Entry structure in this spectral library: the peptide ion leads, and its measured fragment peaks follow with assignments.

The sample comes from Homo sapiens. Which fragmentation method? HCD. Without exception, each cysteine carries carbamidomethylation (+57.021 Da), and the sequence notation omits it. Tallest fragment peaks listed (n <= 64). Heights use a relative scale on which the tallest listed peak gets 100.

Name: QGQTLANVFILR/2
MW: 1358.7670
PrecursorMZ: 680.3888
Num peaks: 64
168.076 16 b2-H2O
169.061 10 b2-NH3
173.128 10
175.119 22 y1
186.087 11 b2
187.107 5
187.143 7 TL-CO internal
215.139 8 TL internal
226.119 4
269.124 4
280.092 5
284.087 25
288.202 11 y2
296.135 8 b3-H2O
297.118 23 b3-NH3
302.098 28
314.145 11 b3
354.138 4
355.160 34
370.165 5
373.171 15
379.170 4
380.155 26
381.152 5
383.155 16
391.193 17
397.180 4 b4-H2O
398.166 21 b4-NH3
401.167 9
401.285 8 y3
415.184 6
465.244 8
466.240 4
468.243 4
469.229 4
486.254 5
493.240 10
511.253 5 b5-NH3
514.249 5
520.235 22
548.354 23 y4
578.844 5 y10-H2O++
579.273 10
597.285 9
633.318 45
647.424 10 y5
662.381 5
662.875 11
671.384 47 p-H2O++
744.866 4
746.402 40
761.466 37 y6
795.406 5
815.477 4 y7-NH3
832.502 90 y7
847.450 100
942.522 6
945.588 36 y8
960.534 69
1046.634 38 y9
1049.441 4
1059.601 8
1174.685 13 y10
1231.713 10 y11
Probability correct: 99%

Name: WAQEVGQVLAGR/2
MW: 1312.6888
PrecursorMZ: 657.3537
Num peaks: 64
129.103 2
130.066 7
136.077 4
159.092 28 immonium W
170.061 7
175.119 6 y1
213.103 3
230.131 13 a2
232.141 11 y2
241.098 10
258.124 11 b2
285.158 4 VGQ internal
303.178 18 y3
303.215 10
329.145 7 AQE internal
350.984 4
352.130 3
357.178 3 QEV internal
369.157 7 b3-NH3
376.210 3
386.184 18 b3
397.173 3
416.263 23 y4
428.214 3 AQEV internal
439.250 12
470.205 3
481.884 2
483.773 8
487.228 2 a4
498.202 12 b4-NH3
510.781 2
515.227 13 b4
515.334 14 y5
519.291 3
519.789 26 y10-H2O++
525.231 3
528.795 4 y10++
569.279 2
586.301 3 a5
588.348 6
614.291 3 b5
624.308 3
625.377 3
626.366 9 y6-NH3
640.334 2
643.384 4
648.839 12 p-NH3++
683.382 3 y7-NH3
700.412 100 y7
751.410 12
798.365 3
799.483 58 y8
806.448 4
822.451 20
895.506 3
910.524 2
928.525 53 y9
935.535 8
1037.578 15
1039.553 7 y10-NH3
1056.589 35 y10
1057.578 20
1127.629 26 y11
1322.158 2
Probability correct: 99%